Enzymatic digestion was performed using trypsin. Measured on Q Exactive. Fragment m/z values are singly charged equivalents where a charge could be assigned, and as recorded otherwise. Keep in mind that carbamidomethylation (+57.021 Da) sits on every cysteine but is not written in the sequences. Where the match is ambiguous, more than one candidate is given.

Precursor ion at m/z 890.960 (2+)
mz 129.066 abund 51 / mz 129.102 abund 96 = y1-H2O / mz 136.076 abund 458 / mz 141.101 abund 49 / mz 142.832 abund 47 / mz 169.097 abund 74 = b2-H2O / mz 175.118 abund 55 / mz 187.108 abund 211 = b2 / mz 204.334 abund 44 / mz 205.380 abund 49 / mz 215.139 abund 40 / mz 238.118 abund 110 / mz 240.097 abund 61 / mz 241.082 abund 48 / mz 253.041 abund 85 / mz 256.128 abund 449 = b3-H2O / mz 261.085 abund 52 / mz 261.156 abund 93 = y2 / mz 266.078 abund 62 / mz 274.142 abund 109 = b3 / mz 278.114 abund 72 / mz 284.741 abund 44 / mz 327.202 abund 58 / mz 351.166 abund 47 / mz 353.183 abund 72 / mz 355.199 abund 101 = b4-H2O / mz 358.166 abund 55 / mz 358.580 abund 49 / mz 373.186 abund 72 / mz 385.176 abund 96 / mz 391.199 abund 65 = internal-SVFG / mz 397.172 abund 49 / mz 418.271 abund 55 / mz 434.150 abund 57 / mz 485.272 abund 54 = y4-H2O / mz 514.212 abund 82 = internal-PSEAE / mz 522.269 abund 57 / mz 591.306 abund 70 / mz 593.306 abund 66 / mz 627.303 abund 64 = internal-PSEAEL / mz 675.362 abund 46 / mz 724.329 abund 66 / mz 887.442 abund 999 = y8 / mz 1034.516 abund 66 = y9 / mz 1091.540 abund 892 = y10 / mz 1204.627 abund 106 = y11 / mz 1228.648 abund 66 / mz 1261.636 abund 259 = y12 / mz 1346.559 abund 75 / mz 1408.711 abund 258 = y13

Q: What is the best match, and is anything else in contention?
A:
1) VSSVFGLGFPSEAELNK | secure

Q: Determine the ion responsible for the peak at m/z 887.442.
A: That peak, m/z 887.442, is y8: the last 8 residues (PSEAELNK), charge 1+.

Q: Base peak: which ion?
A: At m/z 887.442: y8, corresponding to the last 8 residues (PSEAELNK), charge 1+.